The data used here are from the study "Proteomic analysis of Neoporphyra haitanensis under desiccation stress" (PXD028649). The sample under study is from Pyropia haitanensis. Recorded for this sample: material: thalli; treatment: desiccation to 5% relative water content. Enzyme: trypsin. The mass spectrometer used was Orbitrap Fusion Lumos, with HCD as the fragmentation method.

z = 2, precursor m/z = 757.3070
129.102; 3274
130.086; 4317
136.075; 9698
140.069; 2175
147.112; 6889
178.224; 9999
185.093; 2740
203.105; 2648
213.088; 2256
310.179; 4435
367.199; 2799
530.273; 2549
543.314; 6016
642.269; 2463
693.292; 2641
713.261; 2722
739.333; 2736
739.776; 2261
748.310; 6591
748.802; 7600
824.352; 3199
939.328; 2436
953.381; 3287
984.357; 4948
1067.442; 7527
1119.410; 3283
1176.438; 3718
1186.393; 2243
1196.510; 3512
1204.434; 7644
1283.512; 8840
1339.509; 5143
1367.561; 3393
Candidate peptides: {"ETSENESANYGYK with a sodium ion in place of a proton (+21.982 Da) (unlocalised)": "probable, 90%"}
Measured neutral mass: 1512.599 Da
Peak identities: y1 +K 147.112, y2 +Y 310.179, y3 +G 367.199, y8 953.381, y9 +N 1067.442, y11 +SE 1283.512, y11^2+ 642.269, b9 984.357, b11 +YG 1204.434, y1-H2O 129.102, y1-NH3 130.086, y12-NH3 1367.561, b2-H2O 213.088, a2 203.105, a11 1176.438, p-H2O^2+ 748.310, p-NH3^2+ 748.802, imm. Y 136.075